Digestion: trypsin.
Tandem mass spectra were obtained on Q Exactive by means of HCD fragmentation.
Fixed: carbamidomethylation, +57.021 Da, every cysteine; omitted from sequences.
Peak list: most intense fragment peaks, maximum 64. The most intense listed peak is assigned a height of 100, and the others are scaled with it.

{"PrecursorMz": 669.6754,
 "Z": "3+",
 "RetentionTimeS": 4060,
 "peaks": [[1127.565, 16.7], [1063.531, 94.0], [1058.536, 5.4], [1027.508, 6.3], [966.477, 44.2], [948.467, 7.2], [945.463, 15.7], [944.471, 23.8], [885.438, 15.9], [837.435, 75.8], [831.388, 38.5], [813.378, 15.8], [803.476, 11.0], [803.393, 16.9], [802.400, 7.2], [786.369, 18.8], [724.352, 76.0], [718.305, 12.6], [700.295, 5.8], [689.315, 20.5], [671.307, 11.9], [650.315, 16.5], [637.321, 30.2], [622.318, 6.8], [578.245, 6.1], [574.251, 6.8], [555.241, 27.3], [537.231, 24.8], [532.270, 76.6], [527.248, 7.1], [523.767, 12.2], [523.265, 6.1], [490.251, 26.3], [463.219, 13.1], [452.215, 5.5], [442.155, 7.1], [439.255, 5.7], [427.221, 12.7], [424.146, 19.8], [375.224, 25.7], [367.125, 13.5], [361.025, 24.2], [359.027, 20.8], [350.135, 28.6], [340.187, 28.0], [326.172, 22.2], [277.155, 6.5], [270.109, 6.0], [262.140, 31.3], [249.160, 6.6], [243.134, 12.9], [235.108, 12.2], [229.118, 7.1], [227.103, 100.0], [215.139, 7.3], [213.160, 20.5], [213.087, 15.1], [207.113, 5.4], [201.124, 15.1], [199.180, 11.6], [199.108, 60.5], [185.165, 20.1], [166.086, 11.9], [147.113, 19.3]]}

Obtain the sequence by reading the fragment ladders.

The precursor's neutral mass is 2006.004 Da, given m/z 669.6754 and charge 3+.

Here is the y series, read from the C-terminus and starting from water plus a proton (19.018):
y1 147.113: +128.095 = K
y2 262.140: +115.027 = D
y3 375.224: +113.084 = L/I
y4 490.251: +115.027 = D
y5 637.321: +147.070 = F
y6 724.352: +87.031 = S
y7 837.435: +113.083 = L/I
y8 966.477: +129.042 = E
y9 1063.531: +97.054 = P
Gap from the last y ion to MH+: 943.48 = unidentified residues

b series, N-terminal residue first, counted from a proton (1.007):
b? 442.155: +441.148 = unidentified residues
b? 555.241: +113.086 = L/I
b? 831.388: +276.147 = a gap consistent with L/I + Y
b? 944.471: +113.083 = L/I

From these steps alone: <gap 441.148>L<gap 276.147>LPELSFDLDK. L stands for leucine or isoleucine, which have the same mass.

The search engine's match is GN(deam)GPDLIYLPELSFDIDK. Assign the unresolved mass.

441.148 = GN(deam)GPD (calculated 441.150)
276.147 = IY (calculated 276.147)
Peptide mass: 2005.988 Da (calculated).

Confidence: fairly high
Assigned peaks: 227.103 -> int(PE); 1063.531 -> y9; 532.270 -> y9^2; 724.352 -> y6; 837.435 -> y7; 199.108 -> int(PE-CO); 966.477 -> y8; 831.388 -> b8; 262.140 -> y2; 637.321 -> y5; 350.135 -> int(SFD); 340.187 -> int(LPE); 555.241 -> b6; 490.251 -> y4; 375.224 -> y3; 537.231 -> b6-H2O; 944.471 -> b9; 326.172 -> int(PDL); 689.315 -> int(PELSFD); 424.146 -> b5-H2O; 147.113 -> y1; 803.393 -> a8; 650.315 -> b7-H2O; 813.378 -> b8-H2O; 201.124 -> int(LS); 213.087 -> int(PD); 463.219 -> int(LSFD); 243.134 -> int(EL); 427.221 -> int(PELS); 235.108 -> int(SF); 215.139 -> int(EL-CO); 948.467 -> y8-H2O; 442.155 -> b5; 229.118 -> int(DL); 527.248 -> a6; 249.160 -> int(IY-CO); 277.155 -> int(IY); 523.265 -> y9-H2O^2; 270.109 -> int(N(deam)GP); 439.255 -> int(PDLI); 207.113 -> int(SF-CO)